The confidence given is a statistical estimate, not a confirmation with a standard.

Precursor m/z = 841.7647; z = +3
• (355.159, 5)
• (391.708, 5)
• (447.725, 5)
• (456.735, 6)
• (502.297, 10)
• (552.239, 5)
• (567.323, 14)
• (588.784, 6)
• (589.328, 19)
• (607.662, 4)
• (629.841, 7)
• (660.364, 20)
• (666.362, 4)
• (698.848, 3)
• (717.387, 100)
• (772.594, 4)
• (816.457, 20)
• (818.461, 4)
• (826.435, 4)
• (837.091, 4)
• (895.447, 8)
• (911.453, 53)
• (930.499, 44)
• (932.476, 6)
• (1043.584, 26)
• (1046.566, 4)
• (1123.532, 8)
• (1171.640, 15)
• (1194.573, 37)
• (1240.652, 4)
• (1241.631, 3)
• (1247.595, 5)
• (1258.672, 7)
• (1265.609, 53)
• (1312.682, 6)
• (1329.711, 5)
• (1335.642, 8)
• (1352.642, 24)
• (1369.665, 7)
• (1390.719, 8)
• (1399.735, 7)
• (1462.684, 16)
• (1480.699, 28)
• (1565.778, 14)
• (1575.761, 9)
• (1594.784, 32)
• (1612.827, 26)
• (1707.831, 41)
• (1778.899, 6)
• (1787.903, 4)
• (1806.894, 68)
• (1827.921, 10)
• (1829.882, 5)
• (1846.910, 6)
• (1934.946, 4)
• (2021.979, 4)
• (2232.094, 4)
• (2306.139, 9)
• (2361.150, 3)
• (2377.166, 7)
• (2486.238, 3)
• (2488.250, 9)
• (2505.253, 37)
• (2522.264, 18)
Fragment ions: 502.297: y5; 589.328: y6; 660.364: y7; 717.387: y8; 816.457: y9; 930.499: y10; 1043.584: y11; 1171.640: y12; 1258.672: y13; 629.841: y13++; 1329.711: y14; 1612.827: y17; 1827.921: y19; 567.323: b5; 911.453: b8; 1123.532: b10; 1194.573: b11; 1265.609: b12; 1352.642: b13; 1480.699: b14; 1707.831: b16; 1806.894: b17; 1934.946: b19; 2021.979: b20; 2306.139: b23; 2377.166: b24; 1240.652: y13-H2O; 1312.682: y14-NH3; 588.784: b11-H2O++; 1247.595: b12-H2O; 1462.684: b14-H2O; 1575.761: b15-H2O; 1778.899: a17; 355.159: int. PDAA
Peptide candidates:
- RPDVVESQPDAASQLNVGASGNLAK: 99%
Mods: none
Chemical formula: C105H175N33O39
Theoretical neutral mass: 2522.2725 Da
Intensity explained: 75%
Backbone bonds with an ion: 16 of 24
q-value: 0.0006
Protein's organism: Mus musculus
Order taken from the database: R1-V5, S7-Q8, P9-D10, G21-L23

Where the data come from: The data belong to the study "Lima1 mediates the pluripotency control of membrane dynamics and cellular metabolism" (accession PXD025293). Organism(s): Mus musculus. Sample details: treatment: proximity-dependent biotinylation of Lima1 interactors; extract: anti-biotin antibody enrichment of biotinylated peptides. Digest: trypsin. Measurements were performed with timsTOF Pro as the instrument. The peak lists were processed by MaxQuant, which moves fragments of known charge to their 1+ m/z.